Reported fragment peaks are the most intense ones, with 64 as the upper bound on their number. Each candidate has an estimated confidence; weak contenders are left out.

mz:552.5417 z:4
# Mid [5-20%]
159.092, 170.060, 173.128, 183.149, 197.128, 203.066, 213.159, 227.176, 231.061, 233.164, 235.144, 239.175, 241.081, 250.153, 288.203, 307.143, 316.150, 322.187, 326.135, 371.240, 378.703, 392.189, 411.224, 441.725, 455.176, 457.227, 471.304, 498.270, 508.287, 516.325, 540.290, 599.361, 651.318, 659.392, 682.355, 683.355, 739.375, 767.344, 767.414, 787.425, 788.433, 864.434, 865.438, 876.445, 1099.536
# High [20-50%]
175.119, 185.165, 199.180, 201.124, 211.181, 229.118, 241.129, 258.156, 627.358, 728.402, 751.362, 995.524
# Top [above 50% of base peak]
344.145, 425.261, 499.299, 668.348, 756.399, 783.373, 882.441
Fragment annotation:
m/z 175.119: y_1
m/z 288.203: y_2
m/z 425.261: y_3
m/z 540.290: y_4
m/z 668.348: y_5
m/z 783.373: y_6
m/z 392.189: y_6++
m/z 882.441: y_7
m/z 441.725: y_7++
m/z 995.524: y_8
m/z 498.270: y_8++
m/z 258.156: b_2
m/z 371.240: b_3
m/z 499.299: b_4
m/z 250.153: b_4++
m/z 627.358: b_5
m/z 756.399: b_6
m/z 378.703: b_6++
m/z 1099.536: b_9
m/z 651.318: y_5-NH3
m/z 864.434: y_7-H2O
m/z 241.129: b_2-NH3
m/z 739.375: b_6-NH3
m/z 471.304: a_4
m/z 599.361: a_5
m/z 728.402: a_6
m/z 185.165: int. LV-CO
m/z 199.180: int. LL-CO
m/z 201.124: int. LD-CO
m/z 203.066: int. DD-CO
m/z 213.159: int. LV
m/z 227.176: int. LL
m/z 229.118: int. LD
m/z 231.061: int. DD
m/z 344.145: int. LDD
m/z 457.227: int. LDDL
Call: TRLQQELDDLLVDQDHLR (99%)
Matched intensity: 77%; Backbone bonds with an ion: 14 of 17; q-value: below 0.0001

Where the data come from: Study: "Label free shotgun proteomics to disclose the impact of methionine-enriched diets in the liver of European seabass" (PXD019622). Sample from Dicentrarchus labrax. The sample: material: liver; time: 85 days of feeding. Proteolysis was carried out with trypsin. The instrument in this experiment was Q Exactive.